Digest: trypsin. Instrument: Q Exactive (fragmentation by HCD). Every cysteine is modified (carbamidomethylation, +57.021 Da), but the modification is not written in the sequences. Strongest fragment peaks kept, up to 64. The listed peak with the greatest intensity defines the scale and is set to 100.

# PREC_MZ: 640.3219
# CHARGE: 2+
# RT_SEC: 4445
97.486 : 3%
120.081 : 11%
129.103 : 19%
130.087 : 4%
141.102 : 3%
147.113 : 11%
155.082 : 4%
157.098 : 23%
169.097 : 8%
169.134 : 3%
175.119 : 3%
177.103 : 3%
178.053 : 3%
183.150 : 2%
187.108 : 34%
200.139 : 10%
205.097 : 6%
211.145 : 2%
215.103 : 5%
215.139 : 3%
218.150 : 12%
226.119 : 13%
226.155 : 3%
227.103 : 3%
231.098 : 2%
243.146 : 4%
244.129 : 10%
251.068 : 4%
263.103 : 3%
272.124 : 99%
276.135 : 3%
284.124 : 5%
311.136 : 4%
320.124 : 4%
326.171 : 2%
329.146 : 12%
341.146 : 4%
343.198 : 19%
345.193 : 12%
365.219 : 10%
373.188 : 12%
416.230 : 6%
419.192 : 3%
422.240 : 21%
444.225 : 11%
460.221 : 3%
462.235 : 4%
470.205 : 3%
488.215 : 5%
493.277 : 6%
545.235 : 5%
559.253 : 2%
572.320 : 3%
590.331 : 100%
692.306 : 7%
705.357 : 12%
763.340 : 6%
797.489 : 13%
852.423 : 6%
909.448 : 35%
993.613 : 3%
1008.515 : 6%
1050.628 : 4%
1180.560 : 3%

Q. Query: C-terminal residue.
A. K, lysine.

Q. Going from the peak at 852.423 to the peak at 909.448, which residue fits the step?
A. Here the gap is 57.025, a match for glycine (G) with its residue mass of 57.021.

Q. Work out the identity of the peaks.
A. y1 147.113, y2 218.150, y3 365.219, y4 422.240, y5 493.277, y6 590.331, y7 705.357, y8 852.423, y9 909.448, y10 1008.515, y12 1180.560, b2 157.098, b3 272.124, y1-NH3 130.087, y2-H2O 200.139, a2 129.103, a3 244.129, int(PA-CO) 141.102, int(PA) 169.097, int(GF-CO) 177.103, int(DV-CO) 187.108, int(GF) 205.097, int(DV) 215.103, int(PAG) 226.119, int(FD) 263.103, int(AGF) 276.135, int(DPA) 284.124, int(GFD) 320.124, int(GDVG) 329.146, int(DPAG) 341.146, int(PAGF) 373.188, int(DVGF) 419.192, int(PAGFA) 444.225, immonium F 120.081

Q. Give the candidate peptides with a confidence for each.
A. VGDVGFDPAGFAK - very high, 99%

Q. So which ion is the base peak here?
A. The ion at m/z 590.331 is y6, corresponding to the last 6 residues (PAGFAK), charge 1+.

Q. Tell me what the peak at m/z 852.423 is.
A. m/z 852.423 is due to y8, that is, the last 8 residues (FDPAGFAK), charge 1+.